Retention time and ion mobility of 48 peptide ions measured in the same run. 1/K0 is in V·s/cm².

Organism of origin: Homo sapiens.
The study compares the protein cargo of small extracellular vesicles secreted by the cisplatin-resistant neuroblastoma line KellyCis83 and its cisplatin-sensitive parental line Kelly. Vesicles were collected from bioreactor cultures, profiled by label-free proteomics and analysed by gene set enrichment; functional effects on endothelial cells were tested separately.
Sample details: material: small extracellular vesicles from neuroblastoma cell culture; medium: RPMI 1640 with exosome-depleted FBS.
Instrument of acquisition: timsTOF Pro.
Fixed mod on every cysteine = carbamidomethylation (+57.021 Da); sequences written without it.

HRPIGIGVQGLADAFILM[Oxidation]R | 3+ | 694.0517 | 43.0 min | 0.897
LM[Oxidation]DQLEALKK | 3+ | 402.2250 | 18.0 min | 0.728
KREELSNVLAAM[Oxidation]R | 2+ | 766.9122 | 16.5 min | 1.012
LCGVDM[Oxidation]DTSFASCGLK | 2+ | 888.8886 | 26.0 min | 1.176
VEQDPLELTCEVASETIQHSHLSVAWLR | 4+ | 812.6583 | 55.6 min | 0.983
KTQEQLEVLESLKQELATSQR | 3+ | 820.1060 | 38.9 min | 1.036
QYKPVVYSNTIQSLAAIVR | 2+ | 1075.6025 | 44.3 min | 1.244
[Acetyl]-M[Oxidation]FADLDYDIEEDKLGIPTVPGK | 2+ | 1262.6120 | 52.2 min | 1.379
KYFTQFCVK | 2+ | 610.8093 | 22.9 min | 0.926
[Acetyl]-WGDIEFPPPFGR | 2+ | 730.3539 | 51.0 min | 0.975
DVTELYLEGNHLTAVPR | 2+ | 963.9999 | 37.5 min | 1.189
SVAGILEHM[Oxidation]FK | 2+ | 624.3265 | 29.9 min | 0.960
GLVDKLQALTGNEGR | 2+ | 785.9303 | 34.8 min | 1.043
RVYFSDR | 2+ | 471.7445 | 11.5 min | 0.810
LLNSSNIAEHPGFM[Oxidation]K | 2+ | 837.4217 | 22.3 min | 1.127
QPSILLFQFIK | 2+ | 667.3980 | 54.8 min | 0.946
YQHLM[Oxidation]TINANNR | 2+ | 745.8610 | 12.7 min | 1.003
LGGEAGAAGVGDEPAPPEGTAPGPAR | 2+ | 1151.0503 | 24.5 min | 1.187
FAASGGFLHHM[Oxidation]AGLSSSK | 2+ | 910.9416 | 19.4 min | 1.176
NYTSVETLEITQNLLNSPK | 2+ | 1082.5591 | 46.4 min | 1.357
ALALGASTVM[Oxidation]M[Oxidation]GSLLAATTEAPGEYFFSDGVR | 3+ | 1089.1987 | 54.8 min | 1.225
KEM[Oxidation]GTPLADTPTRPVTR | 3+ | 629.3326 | 14.5 min | 0.874
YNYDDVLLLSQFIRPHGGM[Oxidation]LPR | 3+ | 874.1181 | 48.4 min | 1.125
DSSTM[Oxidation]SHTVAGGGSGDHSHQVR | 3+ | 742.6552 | 8.2 min | 0.960
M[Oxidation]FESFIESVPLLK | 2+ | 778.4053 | 51.3 min | 1.024
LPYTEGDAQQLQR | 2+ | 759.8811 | 22.1 min | 0.999
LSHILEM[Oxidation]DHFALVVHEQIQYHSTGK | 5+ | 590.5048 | 31.0 min | 0.827
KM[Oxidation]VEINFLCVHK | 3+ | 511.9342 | 26.0 min | 0.796
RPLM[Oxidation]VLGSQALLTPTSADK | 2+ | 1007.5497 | 33.1 min | 1.187
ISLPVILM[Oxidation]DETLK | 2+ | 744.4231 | 47.1 min | 1.009
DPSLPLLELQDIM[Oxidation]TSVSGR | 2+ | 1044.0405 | 54.6 min | 1.198
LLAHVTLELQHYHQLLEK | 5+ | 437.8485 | 33.7 min | 0.812
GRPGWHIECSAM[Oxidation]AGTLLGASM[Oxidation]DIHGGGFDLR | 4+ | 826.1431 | 37.0 min | 1.087
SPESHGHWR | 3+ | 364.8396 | 8.9 min | 0.682
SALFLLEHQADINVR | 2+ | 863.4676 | 38.3 min | 1.144
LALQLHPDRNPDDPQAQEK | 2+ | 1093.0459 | 20.2 min | 1.187
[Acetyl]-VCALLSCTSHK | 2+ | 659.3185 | 27.2 min | 0.969
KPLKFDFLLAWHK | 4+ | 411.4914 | 37.9 min | 0.752
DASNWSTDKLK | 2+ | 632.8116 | 17.4 min | 0.937
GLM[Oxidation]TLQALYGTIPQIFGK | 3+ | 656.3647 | 57.7 min | 0.933
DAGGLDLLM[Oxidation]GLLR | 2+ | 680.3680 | 57.0 min | 0.964
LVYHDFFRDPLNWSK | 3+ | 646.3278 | 40.9 min | 0.838
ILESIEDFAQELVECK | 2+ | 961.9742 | 56.9 min | 1.155
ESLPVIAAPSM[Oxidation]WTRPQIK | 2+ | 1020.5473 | 37.9 min | 1.205
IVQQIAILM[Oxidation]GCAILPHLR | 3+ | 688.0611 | 45.9 min | 0.965
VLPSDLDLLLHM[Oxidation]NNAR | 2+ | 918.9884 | 40.8 min | 1.171
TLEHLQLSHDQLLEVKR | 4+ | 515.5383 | 25.8 min | 0.797
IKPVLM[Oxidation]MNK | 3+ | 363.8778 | 16.8 min | 0.726